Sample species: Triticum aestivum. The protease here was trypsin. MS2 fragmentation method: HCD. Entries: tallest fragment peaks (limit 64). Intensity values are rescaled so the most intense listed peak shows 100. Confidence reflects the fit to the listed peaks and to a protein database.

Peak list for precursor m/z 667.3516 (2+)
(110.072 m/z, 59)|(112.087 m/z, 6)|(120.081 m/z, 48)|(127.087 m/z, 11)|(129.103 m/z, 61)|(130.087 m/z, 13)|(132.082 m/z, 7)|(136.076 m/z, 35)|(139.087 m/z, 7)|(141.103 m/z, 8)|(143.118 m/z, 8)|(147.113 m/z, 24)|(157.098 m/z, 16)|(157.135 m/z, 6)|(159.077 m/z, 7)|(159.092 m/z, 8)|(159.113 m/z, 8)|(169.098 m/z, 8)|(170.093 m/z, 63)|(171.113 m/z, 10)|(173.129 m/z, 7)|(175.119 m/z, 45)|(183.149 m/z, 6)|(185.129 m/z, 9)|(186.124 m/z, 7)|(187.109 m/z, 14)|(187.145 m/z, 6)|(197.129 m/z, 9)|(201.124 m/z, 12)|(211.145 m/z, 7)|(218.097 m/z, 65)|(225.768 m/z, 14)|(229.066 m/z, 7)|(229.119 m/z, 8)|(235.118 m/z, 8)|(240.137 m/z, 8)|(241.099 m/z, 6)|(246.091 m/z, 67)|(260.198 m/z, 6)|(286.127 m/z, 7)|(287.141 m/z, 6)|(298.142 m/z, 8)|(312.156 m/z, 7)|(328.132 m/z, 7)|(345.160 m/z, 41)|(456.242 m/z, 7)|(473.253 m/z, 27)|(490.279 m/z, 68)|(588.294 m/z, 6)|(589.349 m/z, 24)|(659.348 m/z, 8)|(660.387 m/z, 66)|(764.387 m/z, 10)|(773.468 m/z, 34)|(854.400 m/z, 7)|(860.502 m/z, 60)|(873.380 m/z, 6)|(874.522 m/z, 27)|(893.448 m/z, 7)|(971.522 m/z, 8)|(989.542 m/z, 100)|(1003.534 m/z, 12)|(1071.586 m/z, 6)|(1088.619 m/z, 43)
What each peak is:
m/z 989.54: y9
m/z 490.28: y4
m/z 246.09: b2
m/z 660.39: y6
m/z 218.10: a2
m/z 860.50: y8
m/z 120.08: imm F
m/z 175.12: y1
m/z 1088.62: y10
m/z 345.16: b3
m/z 773.47: y7
m/z 473.25: y4-NH3
m/z 589.35: y5
m/z 201.12: internal-SL
m/z 171.11: internal-AV
m/z 185.13: internal-LA
m/z 197.13: internal-VP
m/z 229.12: internal-VE
m/z 169.10: internal-PA
m/z 141.10: internal-PA-CO
m/z 143.12: internal-AV-CO
m/z 229.07: b2-NH3
m/z 173.13: internal-SL-CO
m/z 328.13: b3-NH3
m/z 112.09: imm R-NH3
m/z 157.14: internal-LA-CO
m/z 1071.59: y10-NH3
Rank 1: NMVESLAVPAFR (confidence 0.99)
Mods: none | Chemical formula: C59H96N16O17S | Monoisotopic mass: 1332.6860 Da | Backbone bonds with an ion: 8 of 11 | Observed mass: 1332.689 Da | Residues the ladder does not order: N1-M2, P9-F11